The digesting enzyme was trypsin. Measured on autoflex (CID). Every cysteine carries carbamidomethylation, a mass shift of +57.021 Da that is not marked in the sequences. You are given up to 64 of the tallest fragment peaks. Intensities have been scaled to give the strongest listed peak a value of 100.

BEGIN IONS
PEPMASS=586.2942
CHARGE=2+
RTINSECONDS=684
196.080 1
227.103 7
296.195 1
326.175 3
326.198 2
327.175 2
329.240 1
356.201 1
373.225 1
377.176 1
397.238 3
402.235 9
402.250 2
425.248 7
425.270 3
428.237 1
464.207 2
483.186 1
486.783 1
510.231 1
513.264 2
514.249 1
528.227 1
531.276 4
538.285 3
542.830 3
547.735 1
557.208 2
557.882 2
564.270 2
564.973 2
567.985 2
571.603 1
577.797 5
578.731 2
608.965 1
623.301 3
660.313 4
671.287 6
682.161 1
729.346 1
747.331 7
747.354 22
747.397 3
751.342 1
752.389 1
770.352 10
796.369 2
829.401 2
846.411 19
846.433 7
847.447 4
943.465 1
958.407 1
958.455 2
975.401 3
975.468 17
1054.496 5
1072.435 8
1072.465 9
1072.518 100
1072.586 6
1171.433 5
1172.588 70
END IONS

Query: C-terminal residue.
Lysine (K).

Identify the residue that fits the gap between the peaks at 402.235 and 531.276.
The separation is 129.041, consistent with glutamate (E) at residue mass 129.043.

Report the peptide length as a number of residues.
Number of residues: 11.

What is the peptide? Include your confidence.
VPEVSEEPASK - 0.99

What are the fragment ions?
y4 = 402.235, y5 = 531.276, y6 = 660.313, y7 = 747.354, y8 = 846.411, y9 = 975.468, y10 = 1072.518, b3 = 326.175, b7 = 770.352, y5-18 = 513.264, y5-17 = 514.249, y7-18 = 729.346, y8-17 = 829.401, y9-17 = 958.455, y10-18 = 1054.496, b6-18 = 623.301, int(PE) = 227.103, int(PEVSEE) = 671.287

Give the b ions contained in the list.
b3 and b7.

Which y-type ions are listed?
y4, y5, y6, y7, y8, y9 and y10.

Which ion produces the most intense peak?
m/z 1072.518 is identified as y10, representing the last 10 residues (PEVSEEPASK), charge 1+.

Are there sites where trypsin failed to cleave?
None.